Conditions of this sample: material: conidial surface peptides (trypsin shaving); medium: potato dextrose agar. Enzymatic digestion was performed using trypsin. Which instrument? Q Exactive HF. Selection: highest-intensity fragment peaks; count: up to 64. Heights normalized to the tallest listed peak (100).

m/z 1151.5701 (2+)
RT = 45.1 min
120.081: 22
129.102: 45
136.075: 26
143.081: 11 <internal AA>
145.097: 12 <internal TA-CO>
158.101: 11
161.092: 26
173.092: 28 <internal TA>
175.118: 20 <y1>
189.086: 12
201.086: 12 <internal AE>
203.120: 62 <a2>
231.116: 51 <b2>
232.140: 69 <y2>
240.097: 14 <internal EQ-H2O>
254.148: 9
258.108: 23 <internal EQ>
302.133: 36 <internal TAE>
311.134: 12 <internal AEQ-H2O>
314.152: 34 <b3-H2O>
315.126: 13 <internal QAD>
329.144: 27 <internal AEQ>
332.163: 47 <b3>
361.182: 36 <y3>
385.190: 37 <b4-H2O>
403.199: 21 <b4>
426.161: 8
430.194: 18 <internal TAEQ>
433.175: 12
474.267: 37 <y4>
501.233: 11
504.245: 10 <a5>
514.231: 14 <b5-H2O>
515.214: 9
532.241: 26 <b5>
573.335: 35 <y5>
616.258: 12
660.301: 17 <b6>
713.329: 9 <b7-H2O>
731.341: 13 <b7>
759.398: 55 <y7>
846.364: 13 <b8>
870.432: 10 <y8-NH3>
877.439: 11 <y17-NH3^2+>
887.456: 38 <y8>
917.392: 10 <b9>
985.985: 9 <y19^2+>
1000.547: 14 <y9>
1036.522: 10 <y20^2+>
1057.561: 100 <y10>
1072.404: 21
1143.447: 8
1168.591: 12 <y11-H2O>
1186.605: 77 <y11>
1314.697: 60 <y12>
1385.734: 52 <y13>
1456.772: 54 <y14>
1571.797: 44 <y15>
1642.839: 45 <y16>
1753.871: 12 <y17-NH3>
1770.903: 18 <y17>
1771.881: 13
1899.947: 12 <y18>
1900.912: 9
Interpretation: MVTAEQADAAKEGLQGEVIEGR [99%]
Elemental formula: C95H160N28O36S
Calculated mass: 2301.1271 Da
Mass error: -0.6 ppm
Explained intensity: 85%
Bond coverage: 19 of 21
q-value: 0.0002
Order not fixed by the main ion series: M1-V2, G16-E17